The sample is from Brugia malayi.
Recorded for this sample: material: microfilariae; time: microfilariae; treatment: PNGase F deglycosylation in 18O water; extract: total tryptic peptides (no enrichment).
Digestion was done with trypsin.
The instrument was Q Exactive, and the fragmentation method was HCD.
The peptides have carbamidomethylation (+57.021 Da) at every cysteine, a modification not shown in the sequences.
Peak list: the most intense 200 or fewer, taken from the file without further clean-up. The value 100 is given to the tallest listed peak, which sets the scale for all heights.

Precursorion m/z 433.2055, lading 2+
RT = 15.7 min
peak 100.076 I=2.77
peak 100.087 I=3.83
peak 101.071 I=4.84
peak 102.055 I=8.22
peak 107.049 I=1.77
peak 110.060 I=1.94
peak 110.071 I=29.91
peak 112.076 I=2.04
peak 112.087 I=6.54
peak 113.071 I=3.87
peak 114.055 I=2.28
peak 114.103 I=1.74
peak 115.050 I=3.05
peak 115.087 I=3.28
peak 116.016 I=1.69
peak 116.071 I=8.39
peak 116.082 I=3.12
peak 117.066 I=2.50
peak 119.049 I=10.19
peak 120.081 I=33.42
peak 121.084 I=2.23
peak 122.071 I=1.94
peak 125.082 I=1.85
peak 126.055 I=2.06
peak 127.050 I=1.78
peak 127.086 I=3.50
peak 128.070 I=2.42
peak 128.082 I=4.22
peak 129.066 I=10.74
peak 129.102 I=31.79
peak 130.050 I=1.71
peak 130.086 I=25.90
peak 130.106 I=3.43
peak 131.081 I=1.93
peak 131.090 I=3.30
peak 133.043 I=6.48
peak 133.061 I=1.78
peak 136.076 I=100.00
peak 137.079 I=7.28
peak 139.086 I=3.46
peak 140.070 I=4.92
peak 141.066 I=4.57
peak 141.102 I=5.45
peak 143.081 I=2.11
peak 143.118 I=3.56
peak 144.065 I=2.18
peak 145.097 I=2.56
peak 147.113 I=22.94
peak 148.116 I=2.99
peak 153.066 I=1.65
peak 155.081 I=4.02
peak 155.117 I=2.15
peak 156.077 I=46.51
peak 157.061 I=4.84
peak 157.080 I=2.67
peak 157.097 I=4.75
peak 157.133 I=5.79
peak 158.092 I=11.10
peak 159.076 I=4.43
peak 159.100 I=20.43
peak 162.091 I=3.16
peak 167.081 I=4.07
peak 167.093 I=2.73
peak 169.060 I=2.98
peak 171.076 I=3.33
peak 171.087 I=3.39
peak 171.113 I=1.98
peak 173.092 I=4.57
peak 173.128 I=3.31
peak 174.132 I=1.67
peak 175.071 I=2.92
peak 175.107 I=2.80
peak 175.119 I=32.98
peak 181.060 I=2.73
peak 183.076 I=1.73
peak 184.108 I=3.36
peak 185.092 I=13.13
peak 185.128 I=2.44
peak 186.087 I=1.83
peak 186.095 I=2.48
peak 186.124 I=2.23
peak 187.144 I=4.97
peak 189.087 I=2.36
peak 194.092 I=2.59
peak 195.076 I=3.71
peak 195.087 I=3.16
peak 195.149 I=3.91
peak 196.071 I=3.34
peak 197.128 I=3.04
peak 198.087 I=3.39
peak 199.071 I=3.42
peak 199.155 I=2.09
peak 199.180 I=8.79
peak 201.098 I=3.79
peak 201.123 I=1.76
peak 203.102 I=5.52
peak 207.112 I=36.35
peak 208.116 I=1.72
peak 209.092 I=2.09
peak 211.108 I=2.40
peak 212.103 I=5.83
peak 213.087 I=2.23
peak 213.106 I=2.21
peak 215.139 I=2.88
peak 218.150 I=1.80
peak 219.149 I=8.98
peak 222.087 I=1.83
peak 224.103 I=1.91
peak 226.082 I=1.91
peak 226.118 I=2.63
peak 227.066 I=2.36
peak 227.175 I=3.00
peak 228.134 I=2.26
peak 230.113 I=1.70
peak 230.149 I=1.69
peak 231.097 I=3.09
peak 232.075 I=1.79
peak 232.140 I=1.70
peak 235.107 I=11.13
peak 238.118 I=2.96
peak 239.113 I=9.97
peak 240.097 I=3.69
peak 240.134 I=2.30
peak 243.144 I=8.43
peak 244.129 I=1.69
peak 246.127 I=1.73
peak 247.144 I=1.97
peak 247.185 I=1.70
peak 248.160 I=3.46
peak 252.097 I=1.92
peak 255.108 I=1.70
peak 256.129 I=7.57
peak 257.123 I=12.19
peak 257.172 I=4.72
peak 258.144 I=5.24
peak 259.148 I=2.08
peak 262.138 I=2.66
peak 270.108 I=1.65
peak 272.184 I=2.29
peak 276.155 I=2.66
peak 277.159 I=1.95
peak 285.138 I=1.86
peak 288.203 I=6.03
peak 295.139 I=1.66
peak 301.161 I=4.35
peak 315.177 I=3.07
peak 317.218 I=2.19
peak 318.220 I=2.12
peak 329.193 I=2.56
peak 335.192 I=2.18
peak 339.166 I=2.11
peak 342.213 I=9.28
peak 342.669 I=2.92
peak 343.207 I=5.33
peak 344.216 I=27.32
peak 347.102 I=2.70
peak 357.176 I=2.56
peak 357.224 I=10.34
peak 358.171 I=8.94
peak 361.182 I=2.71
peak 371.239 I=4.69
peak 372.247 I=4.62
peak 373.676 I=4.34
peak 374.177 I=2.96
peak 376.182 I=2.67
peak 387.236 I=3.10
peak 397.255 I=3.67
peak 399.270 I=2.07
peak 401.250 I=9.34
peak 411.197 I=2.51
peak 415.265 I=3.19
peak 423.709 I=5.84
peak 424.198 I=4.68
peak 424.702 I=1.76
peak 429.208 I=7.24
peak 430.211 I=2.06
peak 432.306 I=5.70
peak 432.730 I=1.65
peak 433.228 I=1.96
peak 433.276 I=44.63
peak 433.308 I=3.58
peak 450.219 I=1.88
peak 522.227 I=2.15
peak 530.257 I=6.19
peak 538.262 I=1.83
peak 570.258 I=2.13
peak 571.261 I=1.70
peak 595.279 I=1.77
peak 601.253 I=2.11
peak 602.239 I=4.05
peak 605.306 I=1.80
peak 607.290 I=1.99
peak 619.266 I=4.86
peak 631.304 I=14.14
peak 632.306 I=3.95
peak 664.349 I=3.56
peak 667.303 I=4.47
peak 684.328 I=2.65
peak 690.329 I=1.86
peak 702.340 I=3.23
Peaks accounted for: 156.077 -> y1 | 257.123 -> y2 | 358.171 -> y3 | 429.208 -> y4 | 530.257 -> y5 | 631.304 -> y6 | 702.340 -> y7 | 235.107 -> b2 | 239.113 -> y2-H2O | 411.197 -> y4-H2O | 684.328 -> y7-H2O | 342.669 -> y7-H2O++ | 207.112 -> a2 | 424.198 -> p-H2O++ | 110.071 -> imm(H) | 136.076 -> imm(Y) | 137.079 -> imm(Y) isotope | 157.080 -> y1 isotope | 208.116 -> a2 isotope | 424.702 -> p-H2O++ isotope | 430.211 -> y4 isotope | 632.306 -> y6 isotope
Shortlist: {"YATTATTH": "99%"}
Modified residues: none
Chemical formula: C37H56N10O14
Calculated monoisotopic mass: 864.3977 Da
Matched intensity: 28%
Observed mass: 864.396 Da
Cleavage: one end was not made by the enzyme
Order not fixed by the main ion series: none